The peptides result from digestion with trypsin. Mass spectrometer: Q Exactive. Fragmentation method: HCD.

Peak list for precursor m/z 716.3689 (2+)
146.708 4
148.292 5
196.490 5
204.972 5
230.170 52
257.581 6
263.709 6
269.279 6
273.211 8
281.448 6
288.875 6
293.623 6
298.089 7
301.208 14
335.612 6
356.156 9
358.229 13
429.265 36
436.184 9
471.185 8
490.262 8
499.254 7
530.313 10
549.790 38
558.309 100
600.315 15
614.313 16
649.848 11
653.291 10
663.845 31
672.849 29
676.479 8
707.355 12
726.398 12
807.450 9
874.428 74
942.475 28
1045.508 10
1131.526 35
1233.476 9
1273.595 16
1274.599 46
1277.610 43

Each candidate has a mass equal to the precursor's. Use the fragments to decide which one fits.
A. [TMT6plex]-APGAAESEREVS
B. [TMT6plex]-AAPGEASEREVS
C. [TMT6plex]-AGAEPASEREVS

Candidate C. Matched b and y fragment ions: 8 for A, 8 for B and 12 for C.

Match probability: 0.99
Annotated peaks:
* 558.309 = b4
* 874.428 = y8
* 230.170 = intact tag
* 549.790 = b9^2+
* 429.265 = b3
* 1131.526 = y11
* 663.845 = b11^2+
* 942.475 = b8
* 614.313 = b10^2+
* 301.208 = b1
* 358.229 = b2
* 726.398 = b6
* 530.313 = a4
* 490.262 = y4
* 273.211 = a1